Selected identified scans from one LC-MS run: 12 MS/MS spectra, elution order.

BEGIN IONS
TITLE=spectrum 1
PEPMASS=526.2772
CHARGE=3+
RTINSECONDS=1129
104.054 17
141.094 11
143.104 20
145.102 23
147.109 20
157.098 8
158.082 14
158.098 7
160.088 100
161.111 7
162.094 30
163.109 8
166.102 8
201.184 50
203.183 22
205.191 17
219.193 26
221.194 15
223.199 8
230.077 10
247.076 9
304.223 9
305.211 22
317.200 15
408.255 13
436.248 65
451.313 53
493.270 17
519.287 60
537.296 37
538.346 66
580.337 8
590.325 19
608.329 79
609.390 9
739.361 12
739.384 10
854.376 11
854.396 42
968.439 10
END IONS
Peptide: [iTRAQ8plex]-MTAMDNASK[iTRAQ8plex], 0.99
Share of listed intensity explained: 52%
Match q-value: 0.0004
Order taken from the database: M4-D5
Peak annotations: 104.054 imm. M, 230.077 int(DN), 305.211 intact tag, 408.255 a1, 436.248 b1, 451.313 y1, 519.287 b2-H2O, 537.296 b2, 538.346 y2, 580.337 a3, 590.325 b3-H2O, 608.329 b3, 609.390 y3, 854.396 b5, 968.439 b6

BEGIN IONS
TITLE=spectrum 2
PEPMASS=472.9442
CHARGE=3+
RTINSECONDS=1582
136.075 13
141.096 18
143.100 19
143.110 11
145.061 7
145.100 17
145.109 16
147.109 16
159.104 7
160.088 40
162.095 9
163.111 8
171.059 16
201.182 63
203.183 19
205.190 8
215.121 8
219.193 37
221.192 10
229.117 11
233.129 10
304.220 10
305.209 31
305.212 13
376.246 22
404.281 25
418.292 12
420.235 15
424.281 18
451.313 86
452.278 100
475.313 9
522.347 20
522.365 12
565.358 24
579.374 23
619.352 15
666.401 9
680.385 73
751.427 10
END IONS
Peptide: [iTRAQ8plex]-FLDASGAK[iTRAQ8plex], 0.98
Share of listed intensity explained: 46%
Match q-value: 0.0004
Order taken from the database: none
Peak annotations: 145.061 int(SG), 229.117 int(LD), 305.209 intact tag, 424.281 a1, 451.313 y1, 452.278 b1, 522.347 y2, 565.358 b2, 579.374 y3, 666.401 y4, 680.385 b3, 751.427 b4

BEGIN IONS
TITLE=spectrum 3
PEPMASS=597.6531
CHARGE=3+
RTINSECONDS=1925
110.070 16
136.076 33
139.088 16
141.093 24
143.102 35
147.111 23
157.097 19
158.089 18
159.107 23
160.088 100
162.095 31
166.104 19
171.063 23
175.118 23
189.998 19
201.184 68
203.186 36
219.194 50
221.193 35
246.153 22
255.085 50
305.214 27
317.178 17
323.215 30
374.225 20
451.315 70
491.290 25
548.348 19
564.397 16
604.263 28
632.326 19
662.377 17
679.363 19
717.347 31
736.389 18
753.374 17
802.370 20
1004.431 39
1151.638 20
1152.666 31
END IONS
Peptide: [iTRAQ8plex]-WNK[iTRAQ8plex]DFGDTTV, 0.90
Share of listed intensity explained: 9%
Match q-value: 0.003
Order taken from the database: N2-D4, F5-D7, T8-V10
Peak annotations: 305.214 intact tag, 491.290 b1, 736.389 b7++, 1152.666 b4

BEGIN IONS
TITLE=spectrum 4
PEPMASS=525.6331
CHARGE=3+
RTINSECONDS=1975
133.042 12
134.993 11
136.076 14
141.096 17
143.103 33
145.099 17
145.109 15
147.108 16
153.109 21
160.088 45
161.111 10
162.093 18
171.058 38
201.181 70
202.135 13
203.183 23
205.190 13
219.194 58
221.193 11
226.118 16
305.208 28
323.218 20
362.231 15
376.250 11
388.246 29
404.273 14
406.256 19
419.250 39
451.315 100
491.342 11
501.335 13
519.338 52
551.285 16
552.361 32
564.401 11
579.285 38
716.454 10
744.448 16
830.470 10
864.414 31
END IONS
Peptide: [iTRAQ8plex]-NC[Carbamidomethyl]IGDFLK[iTRAQ8plex], 0.90
Share of listed intensity explained: 25%
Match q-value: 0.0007
Order taken from the database: I3-D5
Peak annotations: 133.042 imm. C(cam), 419.250 b1, 451.315 y1, 551.285 a2, 564.401 y2, 579.285 b2, 864.414 b5

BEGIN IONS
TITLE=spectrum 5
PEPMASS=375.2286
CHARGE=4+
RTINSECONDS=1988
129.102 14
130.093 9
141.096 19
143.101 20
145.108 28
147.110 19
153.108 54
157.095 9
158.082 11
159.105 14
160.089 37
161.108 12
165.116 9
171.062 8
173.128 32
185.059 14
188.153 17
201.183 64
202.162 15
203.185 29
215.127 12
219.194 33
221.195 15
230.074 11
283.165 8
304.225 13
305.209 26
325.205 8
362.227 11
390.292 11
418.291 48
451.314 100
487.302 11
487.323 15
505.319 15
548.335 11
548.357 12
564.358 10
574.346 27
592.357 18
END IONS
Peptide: [iTRAQ8plex]-LSSLDNLK[iTRAQ8plex], 0.95
Share of listed intensity explained: 28%
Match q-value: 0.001
Order taken from the database: L4-L7
Peak annotations: 418.291 b1, 451.314 y1, 487.323 b2-H2O, 505.319 b2, 564.358 a3, 574.346 b3-H2O, 592.357 b3

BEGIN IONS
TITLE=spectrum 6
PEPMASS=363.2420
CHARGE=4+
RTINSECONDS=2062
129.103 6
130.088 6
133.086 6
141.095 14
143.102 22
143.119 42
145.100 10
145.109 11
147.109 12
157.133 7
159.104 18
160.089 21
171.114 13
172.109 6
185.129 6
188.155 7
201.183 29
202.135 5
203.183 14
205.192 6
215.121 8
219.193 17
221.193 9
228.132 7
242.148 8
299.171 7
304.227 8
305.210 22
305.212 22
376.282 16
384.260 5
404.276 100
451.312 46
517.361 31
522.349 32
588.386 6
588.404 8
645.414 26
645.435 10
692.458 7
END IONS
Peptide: [iTRAQ8plex]-VIAGIGLAK[iTRAQ8plex], 0.99
Share of listed intensity explained: 46%
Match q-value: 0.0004
Order taken from the database: G6-L7
Peak annotations: 228.132 int(GIG), 242.148 int(IAG), 305.210 intact tag, 376.282 a1, 404.276 b1, 451.312 y1, 517.361 b2, 522.349 y2, 588.404 b3, 645.414 b4, 692.458 y4

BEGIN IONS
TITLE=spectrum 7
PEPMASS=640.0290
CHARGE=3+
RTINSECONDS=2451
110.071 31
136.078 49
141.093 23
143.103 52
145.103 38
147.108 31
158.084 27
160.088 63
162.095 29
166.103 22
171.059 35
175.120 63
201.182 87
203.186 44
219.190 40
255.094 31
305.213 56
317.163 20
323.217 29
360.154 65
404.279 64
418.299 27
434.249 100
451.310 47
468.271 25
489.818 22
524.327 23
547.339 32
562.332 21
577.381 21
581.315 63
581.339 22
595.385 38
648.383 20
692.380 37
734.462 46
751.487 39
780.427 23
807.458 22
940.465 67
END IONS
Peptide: [iTRAQ8plex]-EFPFDVQPIPLRR, 0.90
Share of listed intensity explained: 35%
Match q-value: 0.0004
Order taken from the database: P3-D5, V6-Q7, P8-R12
Peak annotations: 175.120 y1, 305.213 intact tag, 360.154 int(PFD), 434.249 b1, 489.818 y8++, 524.327 y4-NH3, 577.381 int(PIPLR), 581.315 b2, 734.462 y6-NH3, 751.487 y6, 940.465 b5

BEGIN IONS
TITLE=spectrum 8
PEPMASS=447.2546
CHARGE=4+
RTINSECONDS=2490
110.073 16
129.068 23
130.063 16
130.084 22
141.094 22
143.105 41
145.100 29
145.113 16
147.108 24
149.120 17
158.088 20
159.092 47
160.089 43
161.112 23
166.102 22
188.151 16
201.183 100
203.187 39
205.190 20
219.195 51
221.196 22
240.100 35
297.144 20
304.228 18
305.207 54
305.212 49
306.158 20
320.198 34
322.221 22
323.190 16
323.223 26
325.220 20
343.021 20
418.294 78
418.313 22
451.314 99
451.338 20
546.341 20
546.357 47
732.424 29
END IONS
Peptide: [iTRAQ8plex]-LQWFEQQAK[iTRAQ8plex], 0.95
Share of listed intensity explained: 27%
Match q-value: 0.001
Order taken from the database: F4-A8
Peak annotations: 159.092 imm. W, 305.212 intact tag, 418.294 b1, 451.314 y1, 546.357 b2, 732.424 b3

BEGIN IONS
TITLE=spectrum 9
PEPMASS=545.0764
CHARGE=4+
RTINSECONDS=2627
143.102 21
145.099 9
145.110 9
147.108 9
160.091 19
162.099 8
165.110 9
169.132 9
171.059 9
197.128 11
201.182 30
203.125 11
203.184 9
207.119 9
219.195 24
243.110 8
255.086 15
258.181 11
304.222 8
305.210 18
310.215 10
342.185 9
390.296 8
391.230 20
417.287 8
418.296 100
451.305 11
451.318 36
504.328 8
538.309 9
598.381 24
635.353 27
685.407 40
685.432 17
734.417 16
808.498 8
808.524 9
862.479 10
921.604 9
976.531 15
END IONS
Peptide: [iTRAQ8plex]-IPPPVIMVQNVSFK[iTRAQ8plex], 0.90
Share of listed intensity explained: 45%
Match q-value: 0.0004
Order taken from the database: P2-V5, M7-V11
Peak annotations: 305.210 intact tag, 390.296 a1, 391.230 int(PPPV), 418.296 b1, 451.318 y1, 598.381 y2, 635.353 int(PPPVIM), 685.407 y3, 808.524 b5, 921.604 b6

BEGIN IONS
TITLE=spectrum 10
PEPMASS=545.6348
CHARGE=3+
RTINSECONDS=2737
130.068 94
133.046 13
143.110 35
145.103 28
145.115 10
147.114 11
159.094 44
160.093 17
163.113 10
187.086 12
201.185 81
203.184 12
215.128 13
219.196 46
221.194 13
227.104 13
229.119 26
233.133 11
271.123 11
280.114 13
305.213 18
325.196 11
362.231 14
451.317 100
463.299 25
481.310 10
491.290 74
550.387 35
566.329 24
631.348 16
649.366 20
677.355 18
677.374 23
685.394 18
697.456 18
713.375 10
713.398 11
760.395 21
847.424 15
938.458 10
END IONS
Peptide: [iTRAQ8plex]-WWTC[Carbamidomethyl]FVK[iTRAQ8plex], 0.99
Share of listed intensity explained: 39%
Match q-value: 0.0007
Order taken from the database: T3-C4
Peak annotations: 159.094 imm. W, 305.213 intact tag, 451.317 y1, 463.299 a1, 491.290 b1, 550.387 y2, 649.366 a2, 677.374 b2, 697.456 y3, 760.395 b3-H2O, 938.458 b4

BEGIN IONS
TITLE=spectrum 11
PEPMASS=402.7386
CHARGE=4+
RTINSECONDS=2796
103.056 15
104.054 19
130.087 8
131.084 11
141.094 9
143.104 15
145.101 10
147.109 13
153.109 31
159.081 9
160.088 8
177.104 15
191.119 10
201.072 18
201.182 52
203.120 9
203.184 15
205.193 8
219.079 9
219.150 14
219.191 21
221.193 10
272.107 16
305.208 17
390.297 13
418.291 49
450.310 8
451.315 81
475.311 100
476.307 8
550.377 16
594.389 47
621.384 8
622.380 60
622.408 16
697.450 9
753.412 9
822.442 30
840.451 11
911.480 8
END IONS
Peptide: [iTRAQ8plex]-LGFMSAFVK[iTRAQ8plex], 0.99
Share of listed intensity explained: 57%
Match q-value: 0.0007
Order taken from the database: none
Peak annotations: 104.054 imm. M, 219.079 int(MS), 305.208 intact tag, 390.297 a1, 418.291 b1, 451.315 y1, 475.311 b2, 550.377 y2, 594.389 a3, 622.380 b3, 697.450 y3, 753.412 b4, 822.442 b5-H2O, 840.451 b5, 911.480 b6

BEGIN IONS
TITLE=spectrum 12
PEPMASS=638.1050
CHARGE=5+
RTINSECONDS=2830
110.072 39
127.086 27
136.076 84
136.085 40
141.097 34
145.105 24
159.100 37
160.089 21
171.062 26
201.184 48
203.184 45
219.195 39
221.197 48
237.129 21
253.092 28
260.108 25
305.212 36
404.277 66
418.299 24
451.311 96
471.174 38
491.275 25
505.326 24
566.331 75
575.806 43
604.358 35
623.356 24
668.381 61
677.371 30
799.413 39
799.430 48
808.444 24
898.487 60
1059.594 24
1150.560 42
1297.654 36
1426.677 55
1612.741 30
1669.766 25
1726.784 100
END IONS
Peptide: [iTRAQ8plex]-VTYMVHDFEEGGGVAMGMYNQDK[iTRAQ8plex], 0.99
Share of listed intensity explained: 59%
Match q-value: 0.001
Order taken from the database: H6-D7, E10-G11, V14-Y19, N20-Q21
Peak annotations: 110.072 imm. H, 136.076 imm. Y, 253.092 int(HD), 404.277 b1, 451.311 y1, 505.326 b2, 566.331 y2, 575.806 b7++, 668.381 b3, 677.371 y3-NH3, 799.430 b4, 808.444 y4, 898.487 b5, 1150.560 b7, 1297.654 b8, 1426.677 b9, 1612.741 b11, 1669.766 b12, 1726.784 b13

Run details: The material is from Mus musculus. Experimental condition: material: cultured fibroblast cells; time: 24 h treatment; medium: DMEM with 10% fetal bovine serum; mixed in run: normal NIH-3T3 and Ras-transformed NIH-3T3 cells treated with vehicle (DMSO), geldanamycin, PU-H71 or pochoxime A. Digested with trypsin. The mass spectrometer was TripleTOF 5600.